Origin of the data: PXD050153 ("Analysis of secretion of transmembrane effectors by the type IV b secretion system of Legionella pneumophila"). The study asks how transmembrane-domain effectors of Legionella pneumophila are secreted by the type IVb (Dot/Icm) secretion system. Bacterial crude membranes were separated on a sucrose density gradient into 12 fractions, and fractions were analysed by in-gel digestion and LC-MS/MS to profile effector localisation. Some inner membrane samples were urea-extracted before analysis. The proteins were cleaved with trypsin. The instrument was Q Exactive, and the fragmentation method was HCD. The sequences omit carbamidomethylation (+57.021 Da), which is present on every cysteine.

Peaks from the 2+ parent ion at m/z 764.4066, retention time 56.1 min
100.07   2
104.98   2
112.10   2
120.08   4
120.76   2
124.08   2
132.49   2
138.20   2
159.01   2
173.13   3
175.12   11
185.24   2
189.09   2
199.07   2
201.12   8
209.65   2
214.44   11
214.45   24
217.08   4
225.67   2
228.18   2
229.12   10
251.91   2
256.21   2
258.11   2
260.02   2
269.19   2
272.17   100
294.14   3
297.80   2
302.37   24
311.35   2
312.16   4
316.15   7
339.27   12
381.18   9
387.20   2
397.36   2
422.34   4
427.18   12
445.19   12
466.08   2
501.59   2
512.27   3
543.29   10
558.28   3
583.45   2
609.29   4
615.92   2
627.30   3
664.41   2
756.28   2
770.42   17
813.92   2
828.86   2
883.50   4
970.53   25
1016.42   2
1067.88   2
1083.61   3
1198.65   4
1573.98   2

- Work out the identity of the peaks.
  y1 +R 175.12
y2 +P 272.17
y3 +D 387.20
y5 +GV 543.29
y7 +NL 770.42
y8 +I 883.50
y9 +S 970.53
y10 +I 1083.61
y11 +D 1198.65
b2 +ES 217.08
b4 +LD 445.19
b5 +I 558.28
b2-H2O 199.07
b3-H2O 312.16
b4-H2O 427.18
b6-H2O 627.30
a2 189.09
internal SL-CO 173.13
internal SL 201.12
internal LD 229.12
internal SLD 316.15

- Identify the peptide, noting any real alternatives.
  #1 ESLDISINLGVDPR	0.99

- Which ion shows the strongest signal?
  Ion: y2. m/z: 272.17. Corresponds to the last 2 residues (PR), charge 1+.

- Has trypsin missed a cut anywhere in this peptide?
  There are none.

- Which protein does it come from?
  Large ribosomal subunit protein uL1 (rplA, Q5ZYQ3), residues 40 to 53.